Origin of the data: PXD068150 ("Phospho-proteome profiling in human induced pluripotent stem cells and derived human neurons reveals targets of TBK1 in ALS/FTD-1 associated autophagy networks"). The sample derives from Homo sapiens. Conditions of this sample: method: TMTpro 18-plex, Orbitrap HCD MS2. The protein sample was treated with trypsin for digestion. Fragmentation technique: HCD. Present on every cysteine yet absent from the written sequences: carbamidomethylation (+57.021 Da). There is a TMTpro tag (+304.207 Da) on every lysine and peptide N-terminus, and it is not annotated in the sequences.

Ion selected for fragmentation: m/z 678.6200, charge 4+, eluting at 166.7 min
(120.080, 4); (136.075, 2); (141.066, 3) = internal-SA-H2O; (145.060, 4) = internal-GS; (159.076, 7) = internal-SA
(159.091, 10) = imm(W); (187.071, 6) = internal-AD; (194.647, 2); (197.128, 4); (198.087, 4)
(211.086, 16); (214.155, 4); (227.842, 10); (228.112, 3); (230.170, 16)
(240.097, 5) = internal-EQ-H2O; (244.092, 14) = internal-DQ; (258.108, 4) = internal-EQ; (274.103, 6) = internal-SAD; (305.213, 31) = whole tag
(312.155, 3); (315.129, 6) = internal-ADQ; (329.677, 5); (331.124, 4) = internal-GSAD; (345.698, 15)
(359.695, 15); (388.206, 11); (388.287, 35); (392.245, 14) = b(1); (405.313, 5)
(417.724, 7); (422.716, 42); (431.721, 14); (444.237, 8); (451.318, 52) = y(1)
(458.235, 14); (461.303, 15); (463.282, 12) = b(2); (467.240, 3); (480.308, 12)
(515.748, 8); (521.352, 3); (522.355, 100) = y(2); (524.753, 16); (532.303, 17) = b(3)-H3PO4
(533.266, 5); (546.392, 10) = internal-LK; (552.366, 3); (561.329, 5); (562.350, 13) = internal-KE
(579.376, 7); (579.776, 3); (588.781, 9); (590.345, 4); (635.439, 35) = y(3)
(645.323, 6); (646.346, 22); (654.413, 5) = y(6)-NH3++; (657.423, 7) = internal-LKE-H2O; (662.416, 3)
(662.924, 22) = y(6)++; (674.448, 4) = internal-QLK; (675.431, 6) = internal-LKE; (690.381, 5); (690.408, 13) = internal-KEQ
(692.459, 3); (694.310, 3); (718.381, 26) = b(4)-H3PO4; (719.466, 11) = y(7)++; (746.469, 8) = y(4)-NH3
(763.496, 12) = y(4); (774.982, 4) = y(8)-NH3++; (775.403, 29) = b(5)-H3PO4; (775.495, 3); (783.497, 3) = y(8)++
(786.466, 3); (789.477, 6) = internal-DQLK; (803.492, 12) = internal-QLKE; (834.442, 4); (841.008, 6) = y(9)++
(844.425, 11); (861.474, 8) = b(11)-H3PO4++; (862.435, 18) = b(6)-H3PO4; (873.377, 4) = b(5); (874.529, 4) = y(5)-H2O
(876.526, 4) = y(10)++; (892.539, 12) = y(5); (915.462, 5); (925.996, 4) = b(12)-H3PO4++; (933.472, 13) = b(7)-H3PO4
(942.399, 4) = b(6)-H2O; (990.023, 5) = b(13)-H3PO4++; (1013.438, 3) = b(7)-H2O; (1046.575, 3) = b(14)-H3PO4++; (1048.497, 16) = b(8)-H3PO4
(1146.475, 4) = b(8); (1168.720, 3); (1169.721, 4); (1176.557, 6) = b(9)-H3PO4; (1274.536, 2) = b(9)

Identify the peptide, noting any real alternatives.
SAS[Phospho]WGSADQLKEQIAK
Match confidence: high

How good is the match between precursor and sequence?
The mass error is -0.1 ppm, as the calculated m/z is 678.6201.

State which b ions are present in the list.
b1, b2, b5, b8 and b9.

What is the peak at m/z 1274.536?
m/z 1274.536 = b(9); the first 9 residues (SASWGSADQ), charge 1+.